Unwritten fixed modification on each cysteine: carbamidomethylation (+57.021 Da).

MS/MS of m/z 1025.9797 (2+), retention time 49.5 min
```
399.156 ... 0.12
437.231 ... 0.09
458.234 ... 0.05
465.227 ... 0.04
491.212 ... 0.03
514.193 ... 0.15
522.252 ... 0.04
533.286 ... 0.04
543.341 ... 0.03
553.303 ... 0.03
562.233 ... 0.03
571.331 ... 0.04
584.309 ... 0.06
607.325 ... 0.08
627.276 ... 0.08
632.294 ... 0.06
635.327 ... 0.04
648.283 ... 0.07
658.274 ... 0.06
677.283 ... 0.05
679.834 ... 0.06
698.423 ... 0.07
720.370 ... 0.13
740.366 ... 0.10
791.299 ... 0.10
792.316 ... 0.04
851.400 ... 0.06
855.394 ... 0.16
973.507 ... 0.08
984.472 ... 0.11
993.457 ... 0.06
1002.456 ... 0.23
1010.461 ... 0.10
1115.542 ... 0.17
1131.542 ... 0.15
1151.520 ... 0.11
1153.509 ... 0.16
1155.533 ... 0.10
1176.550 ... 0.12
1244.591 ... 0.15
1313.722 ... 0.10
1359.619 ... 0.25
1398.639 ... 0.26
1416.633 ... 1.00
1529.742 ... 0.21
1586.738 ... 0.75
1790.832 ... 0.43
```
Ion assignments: 399.156 -> y3; 514.193 -> y4; 627.276 -> y5; 740.366 -> y6; 855.394 -> y7; 1002.456 -> y8; 1115.542 -> y9; 1244.591 -> y10; 1359.619 -> y11; 1416.633 -> y12; 1529.742 -> y13; 1586.738 -> y14; 1790.832 -> y16; 465.227 -> b4; 635.327 -> b6; 1398.639 -> y12-H2O; 571.331 -> b6-CH4SO
Proposed peptide: M(+15.99)LGFGIGDELFDLIDHNE (secure, 99%)
PTMs: oxidation on M1
Molecular formula: C91H135N21O31S
Calculated monoisotopic mass: 2049.9354 Da
Intensity explained: 65%
Cleavages seen: 13 of 17
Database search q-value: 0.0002

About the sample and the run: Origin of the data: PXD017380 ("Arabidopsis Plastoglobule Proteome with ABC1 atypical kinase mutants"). Sample from Arabidopsis thaliana. Conditions of this sample: strain: Col-0; time: 2.5 weeks growth; medium: soil, 16 hour photoperiod. The protein sample was treated with trypsin for digestion. Data acquired on Q Exactive.